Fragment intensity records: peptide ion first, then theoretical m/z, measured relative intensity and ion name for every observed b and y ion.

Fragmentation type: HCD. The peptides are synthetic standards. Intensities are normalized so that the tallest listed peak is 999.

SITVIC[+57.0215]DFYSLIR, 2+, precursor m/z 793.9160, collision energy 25
#1 175.119(80) (y1+)
#2 201.123(318) (b2+)
#3 288.203(66) (y2+)
#4 302.171(290) (b3+)
#5 401.239(342) (b4+)
#6 401.287(44) (y3+)
#7 488.319(143) (y4+)
#8 514.324(117) (b5+)
#9 537.258(36) (y8++)
#10 593.800(206) (y9++)
#11 643.334(36) (y10++)
#12 651.382(116) (y5+)
#13 674.354(15) (b6+)
#14 693.858(176) (y11++)
#15 750.400(5) (y12++)
#16 789.381(11) (b7+)
#17 798.451(107) (y6+)
#18 913.478(241) (y7+)
#19 936.450(11) (b8+)
#20 1073.508(999) (y8+)
#21 1099.513(13) (b9+)
#22 1186.593(784) (y9+)
#23 1285.661(191) (y10+)
#24 1299.629(3) (b11+)
#25 1386.709(189) (y11+)
#26 1412.713(3) (b12+)

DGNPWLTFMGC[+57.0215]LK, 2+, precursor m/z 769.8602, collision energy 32
#1 147.113(130) (y1+)
#2 173.056(114) (b2+)
#3 260.197(88) (y2+)
#4 287.099(253) (b3+)
#5 384.151(140) (b4+)
#6 420.228(118) (y3+)
#7 477.249(385) (y4+)
#8 570.231(39) (b5+)
#9 608.289(320) (y5+)
#10 626.815(228) (y10++)
#11 683.315(53) (b6+)
#12 755.358(400) (y6+)
#13 784.362(15) (b7+)
#14 856.406(999) (y7+)
#15 969.490(741) (y8+)
#16 1119.493(50) (b10+)
#17 1155.569(274) (y9+)
#18 1252.622(255) (y10+)

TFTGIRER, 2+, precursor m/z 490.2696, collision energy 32
#1 175.119(999) (y1+)
#2 249.123(958) (b2+)
#3 287.177(23) (y4++)
#4 304.162(194) (y2+)
#5 315.688(192) (y5++)
#6 350.171(110) (b3+)
#7 366.212(581) (y6++)
#8 407.193(54) (b4+)
#9 439.746(639) (y7++)
#10 460.263(129) (y3+)
#11 520.277(17) (b5+)
#12 573.347(37) (y4+)
#13 630.368(280) (y5+)
#14 676.378(183) (b6+)
#15 731.416(704) (y6+)
#16 805.420(446) (b7+)
#17 878.484(30) (y7+)

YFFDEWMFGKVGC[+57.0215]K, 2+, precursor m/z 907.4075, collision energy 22
#1 147.113(200) (y1+)
#2 311.139(599) (b2+)
#3 364.165(617) (y3+)
#4 458.207(117) (b3+)
#5 463.233(439) (y4+)
#6 573.234(327) (b4+)
#7 591.328(134) (y5+)
#8 621.294(163) (y10++)
#9 648.350(766) (y6+)
#10 678.807(235) (y11++)
#11 702.277(379) (b5+)
#12 752.342(999) (y12++)
#13 795.418(804) (y7+)
#14 825.876(268) (y13++)
#15 888.356(446) (b6+)
#16 926.459(960) (y8+)
#17 1019.397(162) (b7+)
#18 1112.538(645) (y9+)
#19 1166.465(215) (b8+)
#20 1223.487(111) (b9+)
#21 1241.581(434) (y10+)
#22 1356.608(412) (y11+)
#23 1450.650(323) (b11+)
#24 1503.676(439) (y12+)

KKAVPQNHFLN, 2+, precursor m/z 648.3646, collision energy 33
#1 133.061(261) (y1+)
#2 246.145(109) (y2+)
#3 257.197(755) (b2+)
#4 328.234(91) (b3+)
#5 393.213(35) (y3+)
#6 427.303(589) (b4+)
#7 435.217(36) (y7++)
#8 452.262(315) (b8++)
#9 525.796(501) (b9++)
#10 530.272(117) (y4+)
#11 582.338(303) (b10++)
#12 584.317(96) (y10++)
#13 644.315(112) (y5+)
#14 766.457(59) (b7+)
#15 869.426(999) (y7+)
#16 968.495(142) (y8+)
#17 1039.532(110) (y9+)

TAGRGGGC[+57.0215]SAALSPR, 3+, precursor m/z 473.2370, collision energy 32
#1 173.092(163) (b2+)
#2 175.119(90) (y1+)
#3 230.114(20) (b3+)
#4 236.648(50) (y4++)
#5 272.166(124) (y5++)
#6 272.172(124) (y2+)
#7 279.143(14) (b7++)
#8 359.158(58) (b8++)
#9 359.204(473) (y3+)
#10 386.215(24) (b4+)
#11 402.674(76) (b9++)
#12 438.193(75) (b10++)
#13 472.288(674) (y4+)
#14 500.258(29) (b6+)
#15 543.325(999) (y5+)
#16 557.279(91) (b7+)
#17 614.362(283) (y6+)
#18 623.309(477) (y13++)
#19 658.828(203) (y14++)
#20 701.394(193) (y7+)
#21 717.310(119) (b8+)
#22 804.342(127) (b9+)
#23 875.379(113) (b10+)
#24 918.446(29) (y9+)
#25 946.416(99) (b11+)

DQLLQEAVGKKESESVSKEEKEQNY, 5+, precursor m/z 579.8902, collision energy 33
#1 182.081(541) (y1+)
#2 244.093(999) (b2+)
#3 296.124(126) (y2+)
#4 357.177(219) (b3+)
#5 424.183(21) (y3+)
#6 470.261(74) (b4+)
#7 534.254(47) (y8++)
#8 577.770(67) (y9++)
#9 581.304(34) (b16+++)
#10 598.320(42) (b5+)
#11 605.286(24) (y15+++)
#12 627.304(44) (y10++)
#13 647.985(21) (y16+++)
#14 666.992(97) (y17+++)
#15 670.364(26) (b12++)
#16 670.820(58) (y11++)
#17 700.015(110) (y18+++)
#18 723.694(80) (y19+++)
#19 727.362(34) (b6+)
#20 766.708(138) (y20+++)
#21 798.399(65) (b7+)
#22 809.394(134) (y21+++)
#23 847.089(32) (y22+++)
#24 907.426(32) (y15++)
#25 939.405(49) (y7+)
#26 999.984(32) (y17++)
#27 1049.519(24) (y18++)
#28 1154.532(40) (y9+)

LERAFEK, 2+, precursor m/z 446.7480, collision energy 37
#1 147.113(999) (y1+)
#2 243.134(141) (b2+)
#3 325.685(68) (y5++)
#4 399.235(193) (b3+)
#5 470.272(142) (b4+)
#6 617.341(344) (b5+)
#7 746.383(347) (b6+)
#8 779.405(129) (y6+)

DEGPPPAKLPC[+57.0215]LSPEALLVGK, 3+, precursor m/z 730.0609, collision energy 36
#1 147.113(465) (y1+)
#2 204.134(769) (y2+)
#3 245.077(577) (b2+)
#4 302.098(384) (b3+)
#5 303.203(626) (y3+)
#6 399.151(313) (b4+)
#7 413.755(440) (y8++)
#8 416.287(354) (y4+)
#9 496.204(102) (b5+)
#10 529.371(155) (y5+)
#11 600.408(350) (y6+)
#12 642.355(114) (y12++)
#13 664.294(118) (b7+)
#14 729.451(181) (y7+)
#15 826.503(999) (y8+)
#16 846.990(101) (y16++)
#17 895.516(599) (y17++)
#18 905.473(406) (b9+)
#19 913.535(377) (y9+)
#20 1026.619(116) (y10+)
#21 1162.556(94) (b11+)
#22 1186.650(94) (y11+)
#23 1283.703(506) (y12+)
#24 1396.787(71) (y13+)